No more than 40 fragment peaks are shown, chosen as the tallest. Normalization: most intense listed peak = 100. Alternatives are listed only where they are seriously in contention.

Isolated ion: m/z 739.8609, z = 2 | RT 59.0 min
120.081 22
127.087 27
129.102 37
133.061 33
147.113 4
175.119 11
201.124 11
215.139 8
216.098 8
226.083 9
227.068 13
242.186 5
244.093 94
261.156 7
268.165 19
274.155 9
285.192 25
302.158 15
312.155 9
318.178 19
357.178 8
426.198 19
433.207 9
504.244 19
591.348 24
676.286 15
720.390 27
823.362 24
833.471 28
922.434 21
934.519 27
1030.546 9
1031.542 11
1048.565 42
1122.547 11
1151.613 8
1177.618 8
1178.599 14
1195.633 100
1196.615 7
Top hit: DQISIVFGDADGNK, probability 0.99
PTMs: none
Calculated monoisotopic mass: 1477.7049 Da
Mass error: +1.6 ppm
Share of listed intensity explained: 41%
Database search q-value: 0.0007
Neutral mass: 1477.707 Da
Marked peaks:
immonium F	120.08
y1-H2O	129.10
y1	147.11
a2	216.10
b2-H2O	226.08
b2-NH3	227.07
b2	244.09
y2	261.16
y3	318.18
b3	357.18
b4-H2O	426.20
y4	433.21
y5	504.24
y7	676.29
y8	823.36
y9	922.43
y11	1122.55

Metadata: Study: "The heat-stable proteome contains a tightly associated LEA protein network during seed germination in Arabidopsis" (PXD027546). The analysed material came from Arabidopsis thaliana. The sample: strain: Col-0; genotype: wild type; extract: heat-stable protein fraction. Proteolysis: trypsin. The spectra come from Q Exactive HF, and fragmentation was by HCD.